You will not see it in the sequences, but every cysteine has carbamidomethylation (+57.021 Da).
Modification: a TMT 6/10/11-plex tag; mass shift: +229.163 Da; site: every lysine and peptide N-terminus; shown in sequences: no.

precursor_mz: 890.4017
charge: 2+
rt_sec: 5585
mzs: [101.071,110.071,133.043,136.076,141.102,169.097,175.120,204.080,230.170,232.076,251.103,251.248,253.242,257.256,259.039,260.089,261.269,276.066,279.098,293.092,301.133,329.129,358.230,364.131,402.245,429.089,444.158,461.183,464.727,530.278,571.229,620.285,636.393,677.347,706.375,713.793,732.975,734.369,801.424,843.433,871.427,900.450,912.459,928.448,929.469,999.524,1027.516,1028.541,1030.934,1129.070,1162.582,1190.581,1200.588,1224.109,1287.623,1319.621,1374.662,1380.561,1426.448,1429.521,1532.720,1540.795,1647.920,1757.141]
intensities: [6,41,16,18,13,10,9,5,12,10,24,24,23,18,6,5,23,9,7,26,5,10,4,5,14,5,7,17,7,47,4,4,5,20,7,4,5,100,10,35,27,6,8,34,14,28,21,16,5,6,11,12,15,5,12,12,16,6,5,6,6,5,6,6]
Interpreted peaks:
ion	m/z
y2	293.092
y3	364.131
y4	461.183
b1	358.230
b3	530.278
b4	677.347
b5	734.369
b6	871.427
b7	928.448
b7^2	464.727
b8	1027.516
b9	1190.581
b10	1319.621
y2-NH3	276.066
y4-NH3	444.158
a5	706.375
a6	843.433
a7	900.450
a8	999.524
a9	1162.582
int. PA-CO	141.102
int. PA	169.097
int. AC-CO	204.080
int. AC	232.076
int. PAC	329.129
imm. Q	101.071
imm. H	110.071
imm. C(cam)	133.043
imm. Y	136.076
cleaved tag	230.170
Best hit: QGDFGHGVYEPACN - 0.99
PTMs: only the fixed ones | Formula: C74[13C]4H111N20[15N]O25S | Precursor mass error: +0.2 ppm | Matched intensity: 63% | Protein's organism: Mytilus galloprovincialis | Measured neutral mass: 1778.789 Da | Residues whose order the peaks leave open: G2-D3, C13-N14

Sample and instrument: Species of origin: Mytilus galloprovincialis. Recorded for this sample: run type: fraction series; material: gills; mixed conditions: control, solvent control (acetone) and TDCPP 10 µg/L at 7 and 28 days; extract: high pH reversed-phase peptide fraction; fraction: fraction 1. Cleaved with trypsin. The instrument was LTQ Orbitrap Elite.